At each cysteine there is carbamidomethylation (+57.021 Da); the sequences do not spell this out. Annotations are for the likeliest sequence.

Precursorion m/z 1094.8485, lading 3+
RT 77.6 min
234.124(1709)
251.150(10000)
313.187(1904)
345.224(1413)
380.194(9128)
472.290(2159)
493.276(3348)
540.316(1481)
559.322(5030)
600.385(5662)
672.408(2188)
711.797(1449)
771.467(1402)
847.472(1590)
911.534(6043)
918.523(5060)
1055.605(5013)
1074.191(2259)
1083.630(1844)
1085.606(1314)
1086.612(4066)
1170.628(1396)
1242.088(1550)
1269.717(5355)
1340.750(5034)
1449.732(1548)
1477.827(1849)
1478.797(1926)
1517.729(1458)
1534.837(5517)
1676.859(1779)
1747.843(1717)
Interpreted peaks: 472.290 [y4+]; 559.322 [y5+]; 672.408 [y6+]; 771.467 [y7+]; 918.523 [y8+]; 1055.605 [y9+]; 1170.628 [y10+]; 1676.859 [y14+]; 1747.843 [y15+]; 1242.088 [y22++]; 251.150 [b2+]; 380.194 [b3+]; 493.276 [b4+]; 711.797 [b12++]
Peptide matches:
1. LHEIM[Oxidation]CPADDSHLAVEYDDHFVLSPSIR: 99%
PTMs: oxidation on M5
Monoisotopic mass: 3281.5121 Da
Error: +3.5 ppm
Explained intensity: 50%
Backbone bonds with an ion: 14 of 27
Protein's organism: Paracoccus denitrificans

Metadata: Organism of origin: Paracoccus denitrificans PD1222. Sample details: strain: PD1222; material: cells; time: mid-exponential phase; extract: SDS lysate, tryptic peptides (SP3). Protease used: trypsin. Instrument of acquisition: Q Exactive.